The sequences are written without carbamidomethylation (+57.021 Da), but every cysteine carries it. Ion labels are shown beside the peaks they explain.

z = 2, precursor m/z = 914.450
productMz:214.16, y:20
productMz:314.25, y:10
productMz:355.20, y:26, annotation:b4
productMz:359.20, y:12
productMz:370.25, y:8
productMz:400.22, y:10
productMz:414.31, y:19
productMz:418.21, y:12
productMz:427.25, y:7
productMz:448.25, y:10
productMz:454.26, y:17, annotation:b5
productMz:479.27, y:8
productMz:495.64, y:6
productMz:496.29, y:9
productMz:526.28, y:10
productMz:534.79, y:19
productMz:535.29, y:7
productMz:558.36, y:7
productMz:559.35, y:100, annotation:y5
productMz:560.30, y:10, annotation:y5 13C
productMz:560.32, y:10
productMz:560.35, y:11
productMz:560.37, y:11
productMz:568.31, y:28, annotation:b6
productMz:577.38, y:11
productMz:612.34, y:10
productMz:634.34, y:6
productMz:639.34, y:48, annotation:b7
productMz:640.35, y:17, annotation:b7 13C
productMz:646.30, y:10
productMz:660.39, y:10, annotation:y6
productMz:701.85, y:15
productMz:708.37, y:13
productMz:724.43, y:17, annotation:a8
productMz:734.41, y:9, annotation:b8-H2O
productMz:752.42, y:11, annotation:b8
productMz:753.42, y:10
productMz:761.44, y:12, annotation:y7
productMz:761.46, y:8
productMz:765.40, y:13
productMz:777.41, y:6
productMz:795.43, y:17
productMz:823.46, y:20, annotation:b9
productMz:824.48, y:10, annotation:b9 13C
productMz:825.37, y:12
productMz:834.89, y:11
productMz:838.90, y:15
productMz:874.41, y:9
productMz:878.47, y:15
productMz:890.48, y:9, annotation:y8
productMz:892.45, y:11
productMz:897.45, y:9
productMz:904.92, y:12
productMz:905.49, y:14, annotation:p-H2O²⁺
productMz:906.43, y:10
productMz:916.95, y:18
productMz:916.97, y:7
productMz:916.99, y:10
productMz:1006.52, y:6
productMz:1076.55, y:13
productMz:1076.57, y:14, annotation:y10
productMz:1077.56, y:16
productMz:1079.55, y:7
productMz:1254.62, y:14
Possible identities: {"APADVNAIADETTPLN[+0.9840]SK": "60%"}
Measured neutral mass: 1826.885 Da

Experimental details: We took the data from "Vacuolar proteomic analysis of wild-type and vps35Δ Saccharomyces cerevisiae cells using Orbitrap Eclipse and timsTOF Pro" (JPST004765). Sample: Saccharomyces cerevisiae. Conditions of this sample: strain: BY4741; material: isolated vacuoles; genotype: vps35 deletion; time: stationary phase. Digested with trypsin. MS2 resolution: low (0.5 m/z tolerance).